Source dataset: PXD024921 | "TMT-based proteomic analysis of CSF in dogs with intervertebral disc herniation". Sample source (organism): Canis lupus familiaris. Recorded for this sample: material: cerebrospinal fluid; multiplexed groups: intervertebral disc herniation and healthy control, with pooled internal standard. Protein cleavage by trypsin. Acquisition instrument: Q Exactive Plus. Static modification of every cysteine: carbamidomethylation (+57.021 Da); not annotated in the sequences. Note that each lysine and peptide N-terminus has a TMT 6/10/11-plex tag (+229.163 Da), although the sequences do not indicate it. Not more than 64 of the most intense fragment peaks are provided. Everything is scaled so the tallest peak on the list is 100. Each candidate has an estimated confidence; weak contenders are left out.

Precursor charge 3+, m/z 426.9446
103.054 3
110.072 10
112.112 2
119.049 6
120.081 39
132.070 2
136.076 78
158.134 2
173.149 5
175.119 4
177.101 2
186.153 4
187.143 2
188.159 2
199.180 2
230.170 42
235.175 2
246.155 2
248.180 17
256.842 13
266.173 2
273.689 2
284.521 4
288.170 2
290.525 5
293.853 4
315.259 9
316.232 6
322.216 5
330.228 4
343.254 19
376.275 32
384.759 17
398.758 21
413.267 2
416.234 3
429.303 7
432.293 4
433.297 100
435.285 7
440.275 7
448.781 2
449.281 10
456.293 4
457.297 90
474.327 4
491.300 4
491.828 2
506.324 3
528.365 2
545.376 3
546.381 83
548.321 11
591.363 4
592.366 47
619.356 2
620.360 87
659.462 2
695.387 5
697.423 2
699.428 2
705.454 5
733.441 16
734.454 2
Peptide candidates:
#1 INYIIGK (99%)
Modifications: only the fixed ones
Theoretical neutral mass: 1277.8113 Da
Cleavages seen: 6 of 6
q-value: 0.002
Order taken from the database: none
Annotation:
| m/z | ion |
|---|---|
| 136.08 | imm(Y) |
| 230.17 | tag ion |
| 315.26 | a1 |
| 343.25 | b1 |
| 376.28 | y1 |
| 429.30 | a2 |
| 433.30 | y2 |
| 457.30 | b2 |
| 546.38 | y3 |
| 592.37 | a3 |
| 620.36 | b3 |
| 659.46 | y4 |
| 705.45 | a4 |
| 733.44 | b4 |